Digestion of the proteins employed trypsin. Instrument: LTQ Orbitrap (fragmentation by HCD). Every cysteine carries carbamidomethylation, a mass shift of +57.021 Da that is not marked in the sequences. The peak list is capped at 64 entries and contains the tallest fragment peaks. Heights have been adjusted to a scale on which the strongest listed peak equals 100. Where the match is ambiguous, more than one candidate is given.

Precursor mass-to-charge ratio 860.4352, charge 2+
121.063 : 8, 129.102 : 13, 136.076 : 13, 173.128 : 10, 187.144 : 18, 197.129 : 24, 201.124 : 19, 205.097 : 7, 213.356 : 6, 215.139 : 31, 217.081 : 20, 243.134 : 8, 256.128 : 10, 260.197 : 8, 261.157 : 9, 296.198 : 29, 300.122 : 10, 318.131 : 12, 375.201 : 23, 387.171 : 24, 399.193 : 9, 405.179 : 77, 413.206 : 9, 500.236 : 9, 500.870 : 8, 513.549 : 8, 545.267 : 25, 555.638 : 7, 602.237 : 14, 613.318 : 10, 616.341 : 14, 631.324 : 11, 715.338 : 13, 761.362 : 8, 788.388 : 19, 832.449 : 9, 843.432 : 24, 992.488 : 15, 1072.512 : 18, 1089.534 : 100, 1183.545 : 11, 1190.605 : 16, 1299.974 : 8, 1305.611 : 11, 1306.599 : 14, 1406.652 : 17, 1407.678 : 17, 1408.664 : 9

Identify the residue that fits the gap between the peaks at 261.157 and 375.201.
Difference 114.044, in line with asparagine (N) (residue mass 114.043).

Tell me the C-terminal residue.
Residue: lysine (K).

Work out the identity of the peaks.
y1-H2O: 129.102
internal TV-CO: 173.128
a2: 187.144
b2-H2O: 197.129
internal TV: 201.124
internal GF: 205.097
b2: 215.139
internal TD: 217.081
internal TPG: 256.128
y2: 261.157
b3-H2O: 296.198
internal TDT: 318.131
y3: 375.201
y10^2: 545.267
b6-H2O: 613.318
y5: 616.341
b6: 631.324
y7: 788.388
y9: 992.488
y10-NH3: 1072.512
y10: 1089.534
y12: 1305.611
y13: 1406.652

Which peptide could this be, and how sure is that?
#1 LTVTDTPGFGDQINNK - confident

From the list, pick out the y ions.
y2, y3, y5, y7, y9, y10, y12 and y13.

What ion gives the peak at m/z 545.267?
The annotation at m/z 545.267 is y10^2, which stands for the last 10 residues (PGFGDQINNK), charge 2+.

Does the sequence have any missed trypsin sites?
There are none.